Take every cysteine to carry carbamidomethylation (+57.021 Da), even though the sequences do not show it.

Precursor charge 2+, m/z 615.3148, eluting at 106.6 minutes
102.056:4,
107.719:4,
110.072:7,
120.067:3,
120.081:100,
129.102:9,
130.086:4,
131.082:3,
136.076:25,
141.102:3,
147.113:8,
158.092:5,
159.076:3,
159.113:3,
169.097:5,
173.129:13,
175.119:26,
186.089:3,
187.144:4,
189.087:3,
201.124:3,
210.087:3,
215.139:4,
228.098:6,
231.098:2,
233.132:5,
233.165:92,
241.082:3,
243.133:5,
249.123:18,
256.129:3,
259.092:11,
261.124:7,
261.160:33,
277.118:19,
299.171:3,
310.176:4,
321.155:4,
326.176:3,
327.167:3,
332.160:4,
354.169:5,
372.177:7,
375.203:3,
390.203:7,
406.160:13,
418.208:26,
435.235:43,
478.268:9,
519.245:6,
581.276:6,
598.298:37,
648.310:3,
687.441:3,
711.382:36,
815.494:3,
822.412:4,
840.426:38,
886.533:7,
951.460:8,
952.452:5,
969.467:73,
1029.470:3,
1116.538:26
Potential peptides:
1. IFEELYPYR: confident
PTMs: none; Theoretical neutral mass: 1228.6128 Da; Precursor error: +1.8 ppm; Intensity explained: 82%; Cleavages seen: 7 of 8; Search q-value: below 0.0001; Observed mass: 1228.615 Da; Residues the ladder does not order: P7-Y8
Assignments:
102.056,imm E
120.081,imm F
136.076,imm Y
158.092,y(1)-NH3
175.119,y(1)
215.139,internal-EL-CO
231.098,internal-EE-CO
233.165,a(2)
241.082,internal-EE-H2O
243.133,internal-EL
249.123,internal-FE-CO
259.092,internal-EE
261.124,internal-YP
261.160,b(2)
277.118,internal-FE
321.155,y(2)-NH3
372.177,internal-EEL
390.203,b(3)
406.160,internal-FEE
418.208,y(3)-NH3
435.235,y(3)
519.245,b(4)
581.276,y(4)-NH3
598.298,y(4)
711.382,y(5)
822.412,y(6)-H2O
840.426,y(6)
951.460,y(7)-H2O
969.467,y(7)
1116.538,y(8)

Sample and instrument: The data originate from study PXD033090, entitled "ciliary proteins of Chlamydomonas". The sample under study is from Chlamydomonas reinhardtii. Conditions of this sample: strain: 21gr (CC-1690, mt+); genotype: wild type; material: cilia. The enzyme used for digestion was trypsin. Spectra were recorded on Q Exactive HF using HCD fragmentation.